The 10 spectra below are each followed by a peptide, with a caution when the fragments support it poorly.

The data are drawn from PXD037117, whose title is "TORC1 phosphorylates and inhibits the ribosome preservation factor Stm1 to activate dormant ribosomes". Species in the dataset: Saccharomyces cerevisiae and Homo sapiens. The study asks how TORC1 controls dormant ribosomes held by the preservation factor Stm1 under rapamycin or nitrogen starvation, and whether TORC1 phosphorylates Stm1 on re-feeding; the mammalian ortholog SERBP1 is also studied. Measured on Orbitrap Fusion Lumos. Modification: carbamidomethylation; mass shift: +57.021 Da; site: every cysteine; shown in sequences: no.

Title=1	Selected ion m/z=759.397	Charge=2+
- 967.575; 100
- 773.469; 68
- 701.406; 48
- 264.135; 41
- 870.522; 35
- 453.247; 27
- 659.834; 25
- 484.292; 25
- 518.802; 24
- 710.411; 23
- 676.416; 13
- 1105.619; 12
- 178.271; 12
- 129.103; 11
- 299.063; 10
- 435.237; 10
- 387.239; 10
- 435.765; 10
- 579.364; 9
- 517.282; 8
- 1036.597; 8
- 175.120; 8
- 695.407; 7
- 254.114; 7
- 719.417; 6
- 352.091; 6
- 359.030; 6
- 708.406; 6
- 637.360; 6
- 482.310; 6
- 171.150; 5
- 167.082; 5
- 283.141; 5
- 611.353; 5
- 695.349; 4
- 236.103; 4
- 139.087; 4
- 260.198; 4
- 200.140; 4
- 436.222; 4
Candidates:
  KAPSS[Phospho]PPPPPPPLR: confident, 98%
Theoretical neutral mass: 1516.7803 Da
Peak identities:
y1	175.120
b2	200.140
PSS[Phospho] internal	352.091
y7++	387.239
y8++	435.765
b5-H3PO4	453.247
y4	482.310
y9++	484.292
y10-H3PO4++	518.802
y5	579.364
y12++	659.834
y6	676.416
y13++	695.349
precursor-H3PO4++	710.411
y7	773.469
y8	870.522
y9	967.575
y10-H3PO4	1036.597

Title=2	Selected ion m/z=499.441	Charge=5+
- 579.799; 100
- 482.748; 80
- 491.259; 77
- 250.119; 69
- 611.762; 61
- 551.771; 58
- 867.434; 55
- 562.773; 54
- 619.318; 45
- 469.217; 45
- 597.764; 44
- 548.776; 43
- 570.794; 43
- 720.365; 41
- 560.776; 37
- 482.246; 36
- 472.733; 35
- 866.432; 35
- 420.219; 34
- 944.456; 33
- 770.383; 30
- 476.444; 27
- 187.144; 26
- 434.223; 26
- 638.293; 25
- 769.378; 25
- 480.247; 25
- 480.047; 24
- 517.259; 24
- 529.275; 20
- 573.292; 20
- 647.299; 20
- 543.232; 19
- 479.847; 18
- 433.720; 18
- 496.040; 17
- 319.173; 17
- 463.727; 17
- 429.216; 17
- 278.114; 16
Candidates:
  DRQS[Phospho]PLHGNHITISHTQATGSR: confident, 99%
Theoretical neutral mass: 2492.1670 Da
Peak identities:
y3	319.173
y4	420.219
y8++	429.216
y9-H2O++	463.727
b4-H3PO4	469.217
y9++	472.733
y21^5	476.444
precursor-H3PO4^5	479.847
precursor-H3PO4^5 13C	480.047
precursor-H3PO4^5 13C2	480.247
y5	491.259
precursor-NH3^5	496.040
y10++	529.275
b9++	543.232
b10-H3PO4++	562.773
y11-H2O++	570.794
y11++	579.799
b10++	611.762
y6	619.318
y7	720.365
y9	944.456

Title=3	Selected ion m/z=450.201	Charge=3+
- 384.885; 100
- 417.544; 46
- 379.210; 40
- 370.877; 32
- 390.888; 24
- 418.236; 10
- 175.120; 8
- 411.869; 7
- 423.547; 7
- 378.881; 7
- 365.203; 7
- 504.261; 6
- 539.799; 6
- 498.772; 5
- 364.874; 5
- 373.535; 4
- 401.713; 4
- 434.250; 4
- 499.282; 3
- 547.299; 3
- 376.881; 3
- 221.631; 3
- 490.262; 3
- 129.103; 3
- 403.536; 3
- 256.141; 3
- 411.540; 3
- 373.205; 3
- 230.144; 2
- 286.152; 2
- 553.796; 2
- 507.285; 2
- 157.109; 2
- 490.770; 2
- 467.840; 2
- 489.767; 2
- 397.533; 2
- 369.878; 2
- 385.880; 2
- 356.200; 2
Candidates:
  RERS[Phospho]LS[Phospho]RER: confident, 99%
Theoretical neutral mass: 1347.5810 Da
Peak identities:
y1-H2O	157.109
y1	175.120
b3++	221.631
b4-H3PO4++	256.141
b2	286.152
precursor-H3PO4+++	417.544

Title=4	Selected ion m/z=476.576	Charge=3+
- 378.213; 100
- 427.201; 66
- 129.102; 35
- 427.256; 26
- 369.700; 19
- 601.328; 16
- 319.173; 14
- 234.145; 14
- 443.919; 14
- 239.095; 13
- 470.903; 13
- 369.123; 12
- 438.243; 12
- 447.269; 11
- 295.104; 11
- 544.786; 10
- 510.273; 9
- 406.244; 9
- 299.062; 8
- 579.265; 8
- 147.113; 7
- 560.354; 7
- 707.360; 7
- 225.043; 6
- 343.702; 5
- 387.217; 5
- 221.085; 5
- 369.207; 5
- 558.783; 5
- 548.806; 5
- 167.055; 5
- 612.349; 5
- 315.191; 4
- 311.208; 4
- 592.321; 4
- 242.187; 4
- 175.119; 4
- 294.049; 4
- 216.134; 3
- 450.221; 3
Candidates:
  KIS[Phospho]PSKKESESK: confident, 98%
Theoretical neutral mass: 1426.7069 Da
Peak identities:
y1-H2O	129.102
y1	147.113
y2-H2O	216.134
y2	234.145
b2	242.187
b3-H3PO4	311.208
precursor-H3PO4+++	443.919
y4	450.221
precursor-NH3+++	470.903
y9++	510.273
y10-H3PO4++	544.786
b10-H3PO4++	548.806
y5	579.265
b11-H3PO4++	592.321
y11-H3PO4++	601.328
y6	707.360

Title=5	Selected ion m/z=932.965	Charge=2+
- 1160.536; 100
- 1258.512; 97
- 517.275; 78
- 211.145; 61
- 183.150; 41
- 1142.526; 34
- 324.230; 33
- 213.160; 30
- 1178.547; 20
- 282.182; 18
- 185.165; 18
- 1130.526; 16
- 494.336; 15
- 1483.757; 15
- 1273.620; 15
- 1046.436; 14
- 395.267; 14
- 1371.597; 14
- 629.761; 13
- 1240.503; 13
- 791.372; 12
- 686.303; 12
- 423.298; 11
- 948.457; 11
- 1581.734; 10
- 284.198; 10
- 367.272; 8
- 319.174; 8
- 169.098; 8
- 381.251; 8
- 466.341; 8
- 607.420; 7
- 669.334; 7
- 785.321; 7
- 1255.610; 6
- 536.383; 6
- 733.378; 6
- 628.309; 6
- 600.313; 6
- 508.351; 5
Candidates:
  VLAPILPDNFST[Phospho]PTGSR: fairly confident, 90%
  VLAPILPDNFS[Phospho]TPTGSR: doubtful, 10%
Theoretical neutral mass: 1863.9132 Da
Peak identities, assuming the first:
AP internal	169.098
PI-CO internal	183.150
a2	185.165
PI internal	211.145
b2	213.160
LAP internal	282.182
b3	284.198
y3	319.174
PIL internal	324.230
b4	381.251
LAPI internal	395.267
a5	466.341
b5	494.336
y5	517.275
y6-H3PO4	600.313
b6	607.420
y11++	629.761
y12++	686.303
y7	785.321
y14++	791.372
y9-H3PO4	948.457
y9	1046.436
y11-H3PO4	1160.536
y11-H2O	1240.503
y11	1258.512
y12-H3PO4	1273.620
y12	1371.597
y14-H3PO4	1483.757
y14	1581.734

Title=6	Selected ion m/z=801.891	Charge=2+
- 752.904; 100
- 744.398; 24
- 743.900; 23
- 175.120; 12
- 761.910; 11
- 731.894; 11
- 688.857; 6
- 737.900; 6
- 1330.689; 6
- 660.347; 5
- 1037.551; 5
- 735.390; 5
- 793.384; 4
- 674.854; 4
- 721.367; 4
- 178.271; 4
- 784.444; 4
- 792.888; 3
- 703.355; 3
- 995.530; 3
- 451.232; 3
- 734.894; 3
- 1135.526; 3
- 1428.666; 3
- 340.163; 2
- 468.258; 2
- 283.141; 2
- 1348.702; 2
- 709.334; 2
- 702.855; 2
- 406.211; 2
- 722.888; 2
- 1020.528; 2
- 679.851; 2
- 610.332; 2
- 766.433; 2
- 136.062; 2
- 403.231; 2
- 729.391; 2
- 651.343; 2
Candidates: no reliable match

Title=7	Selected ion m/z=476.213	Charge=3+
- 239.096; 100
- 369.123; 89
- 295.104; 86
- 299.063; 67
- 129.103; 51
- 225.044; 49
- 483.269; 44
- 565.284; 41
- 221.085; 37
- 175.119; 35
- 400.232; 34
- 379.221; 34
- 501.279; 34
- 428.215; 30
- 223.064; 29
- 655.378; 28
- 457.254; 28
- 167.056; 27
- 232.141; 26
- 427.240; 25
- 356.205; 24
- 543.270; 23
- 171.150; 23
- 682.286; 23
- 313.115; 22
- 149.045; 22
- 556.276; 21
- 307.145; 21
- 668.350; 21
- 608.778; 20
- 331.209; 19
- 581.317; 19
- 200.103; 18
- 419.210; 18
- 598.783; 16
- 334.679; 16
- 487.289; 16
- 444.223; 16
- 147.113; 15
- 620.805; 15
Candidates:
  AQRPQSCTS[Phospho]VGR: fairly confident, 90%
  AQRPQSCT[Phospho]SVGR: doubtful, 5%
Theoretical neutral mass: 1425.6184 Da
Peak identities, assuming the first:
y1	175.119
b2	200.103
y2	232.141
y3	331.209
b6++	334.679
b3	356.205
y4-H3PO4	400.232
y5-H3PO4	501.279
y10-H3PO4++	565.284
b5	581.317
b6	668.350

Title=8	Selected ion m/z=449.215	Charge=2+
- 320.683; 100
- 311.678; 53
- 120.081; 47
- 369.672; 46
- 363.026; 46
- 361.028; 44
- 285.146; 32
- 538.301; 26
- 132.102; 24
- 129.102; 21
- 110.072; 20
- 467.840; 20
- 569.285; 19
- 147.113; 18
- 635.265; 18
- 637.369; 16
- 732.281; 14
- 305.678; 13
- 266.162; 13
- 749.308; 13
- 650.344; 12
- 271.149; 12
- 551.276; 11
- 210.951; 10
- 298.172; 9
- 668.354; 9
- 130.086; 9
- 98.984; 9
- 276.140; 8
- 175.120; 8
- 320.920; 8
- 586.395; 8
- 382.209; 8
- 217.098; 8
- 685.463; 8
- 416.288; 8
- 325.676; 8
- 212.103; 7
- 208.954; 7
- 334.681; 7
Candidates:
  HKSS[Phospho]FVI: leaning, 80%
  HKS[Phospho]SFVI: doubtful, 20%
Peak identities, assuming the first:
immonium H	110.072
immonium F	120.081
y1	132.102
b2	266.162
b5-H3PO4++	285.146
b6-H3PO4++	334.681
b5-H3PO4	569.285
b6-H3PO4	668.354
b6-NH3	749.308

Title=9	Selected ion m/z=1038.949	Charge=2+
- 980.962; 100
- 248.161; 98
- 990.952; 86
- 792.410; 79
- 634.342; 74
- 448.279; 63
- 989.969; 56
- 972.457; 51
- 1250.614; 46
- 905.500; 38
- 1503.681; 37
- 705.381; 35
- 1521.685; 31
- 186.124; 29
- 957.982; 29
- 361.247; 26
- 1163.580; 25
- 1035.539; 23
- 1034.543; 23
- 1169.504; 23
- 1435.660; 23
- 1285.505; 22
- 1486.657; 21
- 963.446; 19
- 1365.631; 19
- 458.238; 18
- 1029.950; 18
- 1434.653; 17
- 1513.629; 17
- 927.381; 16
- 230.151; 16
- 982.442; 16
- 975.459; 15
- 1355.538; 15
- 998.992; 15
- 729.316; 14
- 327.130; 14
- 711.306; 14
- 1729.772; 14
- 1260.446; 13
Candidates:
  GKGTNS[Phospho]SDSEELSAGESITK: tentative, 60%
  GKGTNSS[Phospho]DSEELSAGESITK: doubtful, 35%
Peak identities, assuming the first:
b2	186.124
y2-H2O	230.151
y2	248.161
y3	361.247
y4	448.279
b5	458.238
y6	634.342
y7	705.381
b8-H3PO4	729.316
y8	792.410
y9	905.500
precursor-H3PO4++	989.969
precursor-H2O++	1029.950
y10	1034.543
y10 13C	1035.539
y11	1163.580
y12	1250.614
b12	1285.505
y13	1365.631
y14-H2O	1434.653
y14-NH3	1435.660
y15-H3PO4	1521.685

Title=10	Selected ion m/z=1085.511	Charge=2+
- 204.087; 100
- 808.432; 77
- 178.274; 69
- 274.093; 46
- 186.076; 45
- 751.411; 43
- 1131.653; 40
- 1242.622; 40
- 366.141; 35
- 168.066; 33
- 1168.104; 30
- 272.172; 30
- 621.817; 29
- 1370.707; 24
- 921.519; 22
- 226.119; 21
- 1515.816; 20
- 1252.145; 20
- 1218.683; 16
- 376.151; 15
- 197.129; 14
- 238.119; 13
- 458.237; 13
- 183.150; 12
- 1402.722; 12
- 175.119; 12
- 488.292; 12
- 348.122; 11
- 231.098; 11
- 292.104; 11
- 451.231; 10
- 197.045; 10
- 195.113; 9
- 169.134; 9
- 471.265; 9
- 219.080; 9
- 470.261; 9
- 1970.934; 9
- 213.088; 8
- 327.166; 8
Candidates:
  ETYYLS[Phospho]DSPLLGPPVGEPR: fairly confident, 95%
Theoretical neutral mass: 2169.0031 Da
Peak identities:
y1	175.119
b2-H2O	213.088
b2	231.098
y2	272.172
b3-H2O	376.151
y4	458.237
y7	751.411
y8	808.432
y9	921.519
y11	1131.653
y12	1218.683
y15-H3PO4	1515.816